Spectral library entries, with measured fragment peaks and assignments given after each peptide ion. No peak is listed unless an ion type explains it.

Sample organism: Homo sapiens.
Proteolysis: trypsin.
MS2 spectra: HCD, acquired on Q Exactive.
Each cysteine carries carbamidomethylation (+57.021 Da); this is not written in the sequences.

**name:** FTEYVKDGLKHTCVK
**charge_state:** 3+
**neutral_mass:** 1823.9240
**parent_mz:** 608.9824
#,Mass,norm. int.,assignment
1,102.055,10,imm. E
2,110.071,25,imm. H
3,120.081,100,imm. F
4,129.102,41,y1-H2O+
5,130.086,10,y1-NH3+
6,136.076,11,imm. Y
7,147.113,16,y1+
8,203.102,7,internal-TE-CO
9,221.128,44,a2+
10,228.171,5,y2-H2O+
11,231.097,10,internal-TE
12,231.112,21,b2-H2O+
13,246.181,5,y2+
14,249.123,18,b2+
15,265.118,6,internal-EY-CO
16,293.113,9,internal-EY
17,322.663,11,y5++
18,360.155,10,b3-H2O+
19,378.166,6,b3+
20,394.160,9,internal-TEY
21,406.212,8,y3+
22,471.762,12,y8++
23,507.259,16,y4+
24,520.273,10,y9-H2O++
25,529.276,5,y9++
26,559.958,9,y14+++
27,593.324,25,y10++
28,626.307,7,y5-H2O+
29,642.857,22,y11++
30,644.318,27,y5+
31,715.383,5,y12-H2O++
32,724.389,42,y12++
33,772.412,10,y6+
34,779.904,21,y13-H2O++
35,788.910,48,y13++
36,830.427,6,y14-H2O++
37,839.433,40,y14++
38,1039.536,7,y9-H2O+
39,1057.544,21,y9+
40,1185.639,13,y10+
Posterior probability: 99%

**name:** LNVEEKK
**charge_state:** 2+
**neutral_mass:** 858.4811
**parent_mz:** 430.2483
#,Mass,norm. int.,assignment
1,102.055,12,imm. E
2,129.102,100,y1-H2O+
3,130.086,19,y1-NH3+
4,147.113,37,y1+
5,186.124,36,internal-NV-CO
6,200.139,15,a2+
7,211.108,24,b2-NH3+
8,214.119,7,internal-NV
9,228.134,64,b2+
10,229.119,7,internal-VE
11,257.197,6,y2-H2O+
12,258.145,10,y4-H2O++
13,259.092,7,internal-EE
14,275.208,34,y2+
15,327.202,4,b3+
16,343.161,7,internal-NVE
17,358.160,6,internal-VEE
18,373.706,10,y6++
19,386.239,11,y3-H2O+
20,387.187,7,internal-EEK
21,404.250,18,y3+
22,421.733,6,p-NH3++
23,472.203,7,internal-NVEE
24,515.283,15,y4-H2O+
25,533.293,42,y4+
26,614.351,5,y5-H2O+
27,632.360,87,y5+
28,728.392,5,y6-H2O+
29,729.376,37,y6-NH3+
30,746.403,92,y6+
Posterior probability: 99%

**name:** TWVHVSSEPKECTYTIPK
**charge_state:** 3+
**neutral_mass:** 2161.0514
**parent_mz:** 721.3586
#,Mass,norm. int.,assignment
1,101.108,3,imm. K
2,110.071,21,imm. H
3,129.102,32,y1-H2O+
4,130.086,7,y1-NH3+
5,136.076,17,imm. Y
6,147.113,21,y1+
7,209.139,10,internal-VH-CO
8,226.155,30,y2-H2O+
9,237.134,21,internal-VH
10,244.165,100,y2+
11,260.139,28,a2+
12,288.134,39,b2+
13,336.202,7,internal-VHV
14,357.249,5,y3+
15,387.202,4,b3+
16,496.265,4,a4+
17,524.261,18,b4+
18,592.625,8,y15+++
19,595.334,4,a5+
20,618.818,16,y10++
21,623.330,16,b5+
22,710.360,4,b6+
23,770.369,11,y13++
24,771.363,3,b13++
25,797.393,3,b7+
26,819.903,9,y14++
27,882.439,7,y7+
28,888.435,15,y15++
29,894.407,7,b15-H2O++
30,908.425,10,b8-H2O+
31,926.436,19,b8+
32,937.968,7,y16++
33,951.443,3,b16-NH3++
34,993.470,12,y8-H2O+
35,1011.479,9,y8+
36,1236.633,6,y10+
37,1539.741,5,y13+
Posterior probability: 99%

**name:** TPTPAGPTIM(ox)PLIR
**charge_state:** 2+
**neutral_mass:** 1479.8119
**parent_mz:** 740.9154
#,Mass,norm. int.,assignment
1,141.102,23,internal-PA-CO
2,155.081,11,internal-GP
3,169.097,26,internal-PA
4,171.113,61,a2+
5,175.119,33,y1+
6,181.097,15,b2-H2O+
7,199.108,86,b2+
8,226.118,22,internal-PAG
9,238.119,10,internal-GPT-H2O
10,252.134,20,internal-TPA-H2O
11,256.129,9,internal-GPT
12,270.144,13,internal-TPA
13,282.145,11,b3-H2O+
14,300.155,36,b3+
15,327.167,9,internal-TPAG
16,446.785,4,y8-CH4SO++
17,468.244,10,b5+
18,478.783,16,y8++
19,498.340,23,y4+
20,507.255,8,b6-H2O+
21,507.295,10,y9++
22,525.268,7,b6+
23,559.340,34,y11-CH4SO++
24,581.377,11,y5-CH4SO+
25,591.338,82,y11++
26,609.865,11,y12-CH4SO++
27,632.858,11,y12-H2O++
28,641.861,21,y12++
29,645.374,17,y5+
30,694.461,8,y6-CH4SO+
31,708.916,22,p-CH4SO++
32,758.459,9,y6+
33,859.505,9,y7+
34,892.560,39,y8-CH4SO+
35,949.581,56,y9-CH4SO+
36,956.559,42,y8+
37,1013.579,57,y9+
38,1020.619,26,y10-CH4SO+
39,1084.616,33,y10+
40,1117.671,100,y11-CH4SO+
41,1181.668,77,y11+
42,1218.719,27,y12-CH4SO+
43,1282.717,21,y12+
Posterior probability: 99%

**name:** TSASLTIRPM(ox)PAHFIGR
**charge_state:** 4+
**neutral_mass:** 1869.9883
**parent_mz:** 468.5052
#,Mass,norm. int.,assignment
1,110.072,50,imm. H
2,112.087,27,imm. R-NH3
3,120.081,86,imm. F
4,161.092,80,a2+
5,171.076,33,b2-H2O+
6,175.119,46,y1+
7,189.087,40,b2+
8,214.130,83,y2-H2O+
9,215.114,14,y2-NH3+
10,242.113,15,b3-H2O+
11,315.180,24,y5++
12,345.224,25,y3+
13,492.293,57,y4+
14,508.954,17,y13+++
15,537.965,16,y14+++
16,538.298,20,y14+++ M+1
17,623.861,25,y11-CH4SO++
18,629.351,54,y5+
19,655.860,30,y11++
20,674.385,87,y12-CH4SO++
21,706.384,100,y12++
22,730.927,45,y13-CH4SO++
23,762.925,33,y13++
24,774.443,67,y14-CH4SO++
25,797.439,30,y7+
26,806.442,40,y14++
27,977.531,17,y9-CH4SO+
Posterior probability: 99%